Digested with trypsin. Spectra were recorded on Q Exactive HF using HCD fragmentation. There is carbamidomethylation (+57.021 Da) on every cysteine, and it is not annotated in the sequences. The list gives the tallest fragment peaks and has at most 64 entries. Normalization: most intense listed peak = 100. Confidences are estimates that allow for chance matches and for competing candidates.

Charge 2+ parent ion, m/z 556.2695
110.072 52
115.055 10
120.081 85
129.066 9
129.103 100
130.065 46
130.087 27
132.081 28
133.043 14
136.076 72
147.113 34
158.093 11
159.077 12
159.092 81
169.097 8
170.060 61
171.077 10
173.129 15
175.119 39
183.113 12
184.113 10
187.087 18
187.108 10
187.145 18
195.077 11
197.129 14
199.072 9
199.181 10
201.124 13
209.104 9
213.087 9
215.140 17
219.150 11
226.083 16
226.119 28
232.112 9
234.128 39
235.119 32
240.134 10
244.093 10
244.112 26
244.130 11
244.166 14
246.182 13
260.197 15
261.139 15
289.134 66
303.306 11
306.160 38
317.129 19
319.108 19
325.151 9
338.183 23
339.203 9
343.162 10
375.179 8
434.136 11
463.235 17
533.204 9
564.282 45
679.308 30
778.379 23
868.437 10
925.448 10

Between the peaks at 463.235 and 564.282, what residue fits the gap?
For a gap of 101.047, the match is threonine (T), with residue mass 101.048.

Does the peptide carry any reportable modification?
The answer is no.

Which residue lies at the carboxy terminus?
K, that is, lysine.

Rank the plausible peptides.
1. WFVDTGCVK [very high]

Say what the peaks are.
immonium F 120.08 | y1-H2O 129.10 | y1-NH3 130.09 | immonium C(cam) 133.04 | y1 147.11 | immonium W 159.09 | y2 246.18 | a2 306.16 | internal GCV 317.13 | internal TGC 319.11 | internal DTGC 434.14 | y4 463.24 | y5 564.28 | y6 679.31 | y7 778.38 | y8 925.45

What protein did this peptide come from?
Rho guanine nucleotide exchange factor 38 (Arhgef38, Q80VK6), residues 623 to 631.

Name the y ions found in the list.
y1, y2, y4, y5, y6, y7 and y8.

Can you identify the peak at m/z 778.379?
m/z: 778.379 | Ion: y7 | Description: the last 7 residues (VDTGCVK), charge 1+